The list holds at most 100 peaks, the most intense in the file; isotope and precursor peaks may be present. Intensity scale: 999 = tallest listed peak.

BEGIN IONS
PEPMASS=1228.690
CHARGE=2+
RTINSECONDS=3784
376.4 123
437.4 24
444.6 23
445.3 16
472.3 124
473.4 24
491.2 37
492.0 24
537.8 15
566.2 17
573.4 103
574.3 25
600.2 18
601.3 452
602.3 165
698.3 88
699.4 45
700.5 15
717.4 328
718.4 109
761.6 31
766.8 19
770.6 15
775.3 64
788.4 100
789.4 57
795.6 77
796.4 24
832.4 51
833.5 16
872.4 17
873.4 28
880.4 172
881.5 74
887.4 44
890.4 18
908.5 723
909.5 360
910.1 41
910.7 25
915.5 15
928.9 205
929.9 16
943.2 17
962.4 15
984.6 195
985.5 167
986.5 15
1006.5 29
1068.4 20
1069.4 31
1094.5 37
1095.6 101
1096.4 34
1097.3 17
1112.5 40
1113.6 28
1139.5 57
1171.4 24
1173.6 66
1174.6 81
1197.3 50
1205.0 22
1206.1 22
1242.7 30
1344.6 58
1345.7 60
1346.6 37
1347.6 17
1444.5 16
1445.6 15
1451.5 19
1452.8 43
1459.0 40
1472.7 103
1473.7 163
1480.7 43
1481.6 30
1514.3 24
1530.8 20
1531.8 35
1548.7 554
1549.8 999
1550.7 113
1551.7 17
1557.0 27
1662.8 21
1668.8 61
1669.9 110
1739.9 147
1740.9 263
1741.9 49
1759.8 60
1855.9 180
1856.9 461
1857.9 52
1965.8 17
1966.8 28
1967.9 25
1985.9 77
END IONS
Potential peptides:
1. [TMT6plex]-IEEPPIPPLEQPVAPEDK[TMT6plex]: confident, 99%
PTMs: a TMT 6/10/11-plex tag on the N-terminus and a TMT 6/10/11-plex tag on K18; Precursor neutral mass: 2455.365 Da; Order taken from the database: I1-E2, P7-E10, P15-E16
Fragment annotation:
mz,ion
376.4,y1
472.3,b2
491.2,y2
573.4,a3
601.3,b3
602.3,b3 isotope
698.3,b4
717.4,y4
718.4,y4 isotope
788.4,y5
789.4,y5 isotope
795.6,b5
796.4,b5 isotope
880.4,a6
887.4,y6
908.5,b6
909.5,b6 isotope
928.9,y15++
984.6,y7
1094.5,y8-H2O
1095.6,y8-NH3
1096.4,y8-NH3 isotope
1112.5,y8
1113.6,y8 isotope
1344.6,b10
1345.7,b10 isotope
1472.7,b11
1530.8,y12-H2O
1531.8,y12-NH3
1548.7,y12
1668.8,b13
1739.9,b14
1740.9,y14-H2O
1855.9,y15

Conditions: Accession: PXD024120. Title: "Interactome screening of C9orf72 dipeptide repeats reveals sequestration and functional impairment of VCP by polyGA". organism=Homo sapiens. The sample: strain: HEK293T; material: cells; extract: streptavidin pull-down of biotinylated proteins; mixed conditions: BioID2 alone, BioID2-polyGP, -polyGA, -polyPA, -polyGR, -polyPR, pools. enzyme=trypsin. MS/MS on Orbitrap Fusion Lumos, fragmentation by CID. Low-resolution MS/MS; allow 0.5 m/z on fragment masses.